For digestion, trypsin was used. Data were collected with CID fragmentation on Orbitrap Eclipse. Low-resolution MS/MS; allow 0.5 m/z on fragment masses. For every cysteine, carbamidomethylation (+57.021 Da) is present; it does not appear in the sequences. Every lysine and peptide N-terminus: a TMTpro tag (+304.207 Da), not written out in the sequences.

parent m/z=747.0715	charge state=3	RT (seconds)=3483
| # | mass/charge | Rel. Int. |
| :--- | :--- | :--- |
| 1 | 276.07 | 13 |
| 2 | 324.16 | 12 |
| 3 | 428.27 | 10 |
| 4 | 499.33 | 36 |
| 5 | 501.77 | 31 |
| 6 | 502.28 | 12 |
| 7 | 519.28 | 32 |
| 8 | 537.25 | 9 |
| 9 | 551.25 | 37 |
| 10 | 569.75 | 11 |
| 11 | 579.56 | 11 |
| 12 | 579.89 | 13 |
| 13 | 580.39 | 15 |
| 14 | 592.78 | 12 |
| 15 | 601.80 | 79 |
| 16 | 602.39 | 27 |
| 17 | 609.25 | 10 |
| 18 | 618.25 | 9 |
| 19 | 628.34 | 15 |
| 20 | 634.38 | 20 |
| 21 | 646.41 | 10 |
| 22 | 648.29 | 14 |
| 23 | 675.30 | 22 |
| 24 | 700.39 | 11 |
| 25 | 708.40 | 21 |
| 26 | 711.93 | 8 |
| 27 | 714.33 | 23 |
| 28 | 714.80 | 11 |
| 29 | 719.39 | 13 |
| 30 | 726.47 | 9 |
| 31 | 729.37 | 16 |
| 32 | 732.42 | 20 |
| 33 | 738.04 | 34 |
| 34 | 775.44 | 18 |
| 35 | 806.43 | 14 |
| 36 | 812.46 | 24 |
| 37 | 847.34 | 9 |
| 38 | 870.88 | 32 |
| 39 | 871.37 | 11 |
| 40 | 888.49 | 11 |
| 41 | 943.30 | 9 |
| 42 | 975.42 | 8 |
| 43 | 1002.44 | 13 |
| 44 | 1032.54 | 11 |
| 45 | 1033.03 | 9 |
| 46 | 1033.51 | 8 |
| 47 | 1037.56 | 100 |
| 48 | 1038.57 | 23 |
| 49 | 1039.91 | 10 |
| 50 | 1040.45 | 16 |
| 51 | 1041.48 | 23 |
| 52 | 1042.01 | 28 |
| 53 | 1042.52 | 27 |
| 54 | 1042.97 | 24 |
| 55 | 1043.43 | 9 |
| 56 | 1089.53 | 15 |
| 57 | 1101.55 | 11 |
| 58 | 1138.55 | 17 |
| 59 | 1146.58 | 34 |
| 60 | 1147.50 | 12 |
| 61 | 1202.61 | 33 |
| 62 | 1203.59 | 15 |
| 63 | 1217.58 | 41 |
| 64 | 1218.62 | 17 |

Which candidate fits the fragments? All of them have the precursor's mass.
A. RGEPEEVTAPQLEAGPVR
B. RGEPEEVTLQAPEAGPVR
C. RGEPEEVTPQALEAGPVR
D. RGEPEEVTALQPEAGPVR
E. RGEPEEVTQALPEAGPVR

C; RGEPEEVTPQALEAGPVR. Count the b and y ions that match: 17 for A, 17 for B, 19 for C, 17 for D and 17 for E.

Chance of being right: 99%
Fragment ions: b3++ 324.16; y4 428.27; y5 499.33; b6++ 501.77; y10++ 519.28; b7++ 551.25; y11++ 569.75; b8++ 601.80; y6 628.34; b10++ 714.33; b4-H2O 726.47; b12++ 806.43; y8 812.46; b13++ 870.88; b6 1002.44; b17++ 1033.03; y10 1037.56; y10 M+1 1038.57; b7 1101.55; y11 1138.55; b8 1202.61; b8 M+1 1203.59